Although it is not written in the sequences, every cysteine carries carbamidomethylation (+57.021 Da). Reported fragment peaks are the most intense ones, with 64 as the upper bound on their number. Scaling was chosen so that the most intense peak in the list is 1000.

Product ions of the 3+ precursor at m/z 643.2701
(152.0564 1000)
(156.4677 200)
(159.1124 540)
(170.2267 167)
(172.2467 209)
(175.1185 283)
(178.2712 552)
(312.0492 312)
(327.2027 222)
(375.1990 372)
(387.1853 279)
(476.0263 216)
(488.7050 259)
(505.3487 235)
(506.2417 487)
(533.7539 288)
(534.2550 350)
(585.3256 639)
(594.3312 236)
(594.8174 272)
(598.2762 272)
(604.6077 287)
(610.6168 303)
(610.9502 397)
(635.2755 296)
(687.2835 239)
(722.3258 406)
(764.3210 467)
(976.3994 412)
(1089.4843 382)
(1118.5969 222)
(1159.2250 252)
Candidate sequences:
* KEEPEQLT[Phospho]EEEMAER [secure, 99%]
Error: -1.7 ppm; Backbone bonds with an ion: 6 of 14; Observed mass: 1926.788 Da
Ion assignments: y1 (175.1185) | y3 (375.1990) | b3 (387.1853) | y8-H3PO4 2+ (488.7050) | y4 (506.2417) | b9-H3PO4 2+ (533.7539) | b9-H3PO4 2+ isotope (534.2550) | b10-H3PO4 2+ (598.2762) | precursor-H3PO4 3+ (610.6168) | precursor-H3PO4 3+ isotope (610.9502) | y5 (635.2755) | y12-H3PO4 2+ (722.3258) | y6 (764.3210) | y8-H3PO4 (976.3994) | y9-H3PO4 (1089.4843)

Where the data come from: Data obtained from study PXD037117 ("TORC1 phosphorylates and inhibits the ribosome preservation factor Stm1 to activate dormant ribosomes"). Organisms in this study: Saccharomyces cerevisiae and Homo sapiens. Experimental condition: extract: phosphopeptides (Fe(III)-IMAC enrichment). Mass spectrometer: Orbitrap Fusion Lumos.